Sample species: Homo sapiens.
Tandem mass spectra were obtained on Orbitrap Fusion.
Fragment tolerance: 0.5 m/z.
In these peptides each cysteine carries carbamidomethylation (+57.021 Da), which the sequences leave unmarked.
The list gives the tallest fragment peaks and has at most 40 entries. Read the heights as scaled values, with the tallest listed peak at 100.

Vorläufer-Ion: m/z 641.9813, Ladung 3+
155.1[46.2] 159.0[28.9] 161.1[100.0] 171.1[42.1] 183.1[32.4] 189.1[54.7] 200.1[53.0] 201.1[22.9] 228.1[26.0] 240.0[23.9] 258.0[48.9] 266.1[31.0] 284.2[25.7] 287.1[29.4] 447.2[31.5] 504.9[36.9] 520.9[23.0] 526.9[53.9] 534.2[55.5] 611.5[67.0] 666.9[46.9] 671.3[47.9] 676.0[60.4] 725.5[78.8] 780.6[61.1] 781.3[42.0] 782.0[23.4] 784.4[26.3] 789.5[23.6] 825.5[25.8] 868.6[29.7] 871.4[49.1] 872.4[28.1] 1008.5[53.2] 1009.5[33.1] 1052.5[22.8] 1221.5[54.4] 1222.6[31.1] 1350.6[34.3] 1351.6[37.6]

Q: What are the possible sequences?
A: TSSAQVEGGVHSLHSYEK(+8)
Certainty: 99%

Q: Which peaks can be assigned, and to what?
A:
- y1+, 155.1
- a2+, 161.1
- b2-H2O+, 171.1
- b2+, 189.1
- b3-H2O+, 258.0
- y2+, 284.2
- y3+, 447.2
- y8++, 504.9
- y14-H2O+++ or y14-NH3+++, 520.9
- y14+++, 526.9
- y4+, 534.2
- y11++, 611.5
- y5+, 671.3
- y12++, 676.0
- y13++, 725.5
- y6+, 784.4
- y14++, 789.5
- y16++, 868.6
- y7+, 871.4
- y7+ isotope, 872.4
- y8+, 1008.5
- y8+ isotope, 1009.5
- y11+, 1221.5
- y11+ isotope, 1222.6
- y12+, 1350.6

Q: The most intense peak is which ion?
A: m/z 161.1 = a2+; the first 2 residues (TS), charge 1+, minus CO.

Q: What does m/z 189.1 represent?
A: m/z 189.1 is b2+: the first 2 residues (TS), charge 1+.

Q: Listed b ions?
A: b2.

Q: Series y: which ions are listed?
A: y1, y2, y3, y4, y5, y6, y7, y8, y11, y12, y13, y14 and y16.